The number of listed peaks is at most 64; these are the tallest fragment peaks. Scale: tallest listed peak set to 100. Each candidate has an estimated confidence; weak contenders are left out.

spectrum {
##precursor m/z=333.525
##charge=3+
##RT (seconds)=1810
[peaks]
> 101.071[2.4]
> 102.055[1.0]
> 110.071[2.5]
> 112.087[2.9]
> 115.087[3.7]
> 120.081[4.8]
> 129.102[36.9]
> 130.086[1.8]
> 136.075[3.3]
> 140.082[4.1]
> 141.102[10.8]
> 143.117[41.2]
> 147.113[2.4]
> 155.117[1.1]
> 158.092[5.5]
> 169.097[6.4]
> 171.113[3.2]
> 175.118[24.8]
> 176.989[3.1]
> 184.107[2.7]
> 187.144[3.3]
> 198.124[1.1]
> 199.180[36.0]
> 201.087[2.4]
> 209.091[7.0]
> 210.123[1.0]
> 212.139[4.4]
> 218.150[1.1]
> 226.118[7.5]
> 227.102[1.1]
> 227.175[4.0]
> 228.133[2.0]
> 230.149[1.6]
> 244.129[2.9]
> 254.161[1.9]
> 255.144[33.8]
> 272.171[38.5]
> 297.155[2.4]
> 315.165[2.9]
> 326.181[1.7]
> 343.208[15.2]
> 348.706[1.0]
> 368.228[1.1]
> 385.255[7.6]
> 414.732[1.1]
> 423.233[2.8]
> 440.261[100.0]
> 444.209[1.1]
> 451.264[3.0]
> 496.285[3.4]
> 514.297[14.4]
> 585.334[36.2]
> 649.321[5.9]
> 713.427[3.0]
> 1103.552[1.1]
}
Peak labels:
143.117 → a2
272.171 → y2
585.334 → y5
255.144 → y2-NH3
175.118 → y1
514.297 → y4
385.255 → y3
158.092 → y1-NH3
496.285 → y4-H2O
171.113 → b2
713.427 → y6
315.165 → DKA internal
112.087 → immonium R-NH3
244.129 → DK internal
201.087 → AE internal
254.161 → y2-H2O
444.209 → DKAE internal
414.732 → y7²⁺
368.228 → y3-NH3
102.055 → immonium E
348.706 → y6-NH3²⁺
Potential peptides:
1. GIDKAELPR (confidence 99%)
Mods: none; Elemental formula: C43H75N13O14; Cleavages seen: 7 of 8; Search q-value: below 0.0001; Order not fixed by the main ion series: G1-I2

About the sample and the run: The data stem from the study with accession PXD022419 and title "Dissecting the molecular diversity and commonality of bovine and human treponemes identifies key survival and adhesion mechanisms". Sample conditions: material: cell pellet. Enzyme used for proteolysis: trypsin. MS/MS acquired on Q Exactive.